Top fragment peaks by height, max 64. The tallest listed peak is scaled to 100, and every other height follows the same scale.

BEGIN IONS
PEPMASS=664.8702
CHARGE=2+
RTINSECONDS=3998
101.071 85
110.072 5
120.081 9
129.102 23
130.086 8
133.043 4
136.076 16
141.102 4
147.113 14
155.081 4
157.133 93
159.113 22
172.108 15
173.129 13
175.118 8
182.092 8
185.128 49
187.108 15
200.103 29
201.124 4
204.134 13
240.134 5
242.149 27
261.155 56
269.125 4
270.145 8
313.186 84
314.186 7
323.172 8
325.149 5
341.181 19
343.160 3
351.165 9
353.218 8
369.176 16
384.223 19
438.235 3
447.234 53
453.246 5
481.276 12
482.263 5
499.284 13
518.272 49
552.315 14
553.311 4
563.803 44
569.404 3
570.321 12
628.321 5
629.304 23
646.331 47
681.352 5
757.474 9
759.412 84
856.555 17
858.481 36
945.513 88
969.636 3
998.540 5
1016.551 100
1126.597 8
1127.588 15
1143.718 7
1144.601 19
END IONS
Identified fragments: y1 at 147.113, y2 at 204.134, y3 at 261.155, y4 at 447.234, y5 at 518.272, y6 at 646.331, y7 at 759.412, y8 at 858.481, y9 at 945.513, y10 at 1016.551, y11 at 1144.601, b2 at 185.128, b3 at 313.186, b4 at 384.223, b6 at 570.321, y1-H2O at 129.102, y1-NH3 at 130.086, y2-NH3 at 187.108, y6-NH3 at 629.304, y10-H2O at 998.540, y11-H2O at 1126.597, y11-NH3 at 1127.588, y11-H2O++ at 563.803, b5-H2O at 453.246, b6-H2O at 552.315, a2 at 157.133, internal QA-CO at 172.108, internal QA at 200.103, internal LQ at 242.149, immonium Q at 101.071
Putative peptide: ALQASVLQAWGGK
Probability: 0.99
Molecular formula: C60H97N17O17
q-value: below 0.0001
Protein's organism: Nasonia vitripennis

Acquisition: The sample analysed here came from Nasonia vitripennis. The proteins had been digested by trypsin. Instrument = Q Exactive HF.